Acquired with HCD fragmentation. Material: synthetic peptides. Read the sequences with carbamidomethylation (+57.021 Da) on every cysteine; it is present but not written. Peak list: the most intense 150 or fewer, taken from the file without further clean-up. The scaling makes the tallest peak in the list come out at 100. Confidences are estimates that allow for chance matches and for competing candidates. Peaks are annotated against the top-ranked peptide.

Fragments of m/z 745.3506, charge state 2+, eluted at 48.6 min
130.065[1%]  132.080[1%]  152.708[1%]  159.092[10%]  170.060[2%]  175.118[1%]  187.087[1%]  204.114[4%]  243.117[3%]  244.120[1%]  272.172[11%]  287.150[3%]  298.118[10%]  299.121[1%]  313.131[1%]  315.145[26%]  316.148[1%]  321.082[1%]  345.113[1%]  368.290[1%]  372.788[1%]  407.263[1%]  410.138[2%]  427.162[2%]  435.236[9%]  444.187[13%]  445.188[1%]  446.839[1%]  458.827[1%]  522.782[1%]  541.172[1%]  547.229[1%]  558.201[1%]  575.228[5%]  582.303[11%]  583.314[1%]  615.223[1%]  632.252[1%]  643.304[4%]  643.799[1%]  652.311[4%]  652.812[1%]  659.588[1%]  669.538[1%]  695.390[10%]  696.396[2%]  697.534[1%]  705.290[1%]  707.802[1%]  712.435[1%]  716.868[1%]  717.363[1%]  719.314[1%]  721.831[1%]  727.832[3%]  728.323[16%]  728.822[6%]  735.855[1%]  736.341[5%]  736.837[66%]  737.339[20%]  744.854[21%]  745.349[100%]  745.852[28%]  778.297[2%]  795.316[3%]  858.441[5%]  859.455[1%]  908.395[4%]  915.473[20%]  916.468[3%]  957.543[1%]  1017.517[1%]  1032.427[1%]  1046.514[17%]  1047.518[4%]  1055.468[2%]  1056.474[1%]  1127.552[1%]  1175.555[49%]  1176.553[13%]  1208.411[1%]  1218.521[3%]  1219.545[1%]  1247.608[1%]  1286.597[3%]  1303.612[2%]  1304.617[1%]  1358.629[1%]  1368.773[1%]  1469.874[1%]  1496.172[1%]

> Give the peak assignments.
{"159.092": "imm. W", "175.118": "y1", "272.172": "y2", "287.150": "a2", "298.118": "b2-17", "299.121": "b2-17 isotope", "315.145": "b2", "316.148": "b2 isotope", "427.162": "b3-17", "435.236": "y3", "444.187": "b3", "445.188": "b3 isotope", "558.201": "b4-17", "575.228": "b4", "582.303": "y4", "615.223": "b5-17", "632.252": "b5", "643.304": "y10-18^2+", "652.311": "y10^2+", "652.812": "y10^2+ isotope", "695.390": "y5", "696.396": "y5 isotope", "736.341": "precursor-18^2+", "736.837": "precursor-17^2+", "737.339": "precursor-17^2+ isotope", "745.349": "precursor^2+", "745.852": "precursor^2+ isotope", "795.316": "b6", "908.395": "b7", "915.473": "y7", "1046.514": "y8", "1047.518": "y8 isotope", "1055.468": "b8", "1056.474": "b8 isotope", "1175.555": "y9", "1176.553": "y9 isotope", "1218.521": "b9", "1286.597": "y10-17", "1303.612": "y10", "1304.617": "y10 isotope"}

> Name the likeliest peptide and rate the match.
WQEMGYIFYPR
Assignment confidence: 99%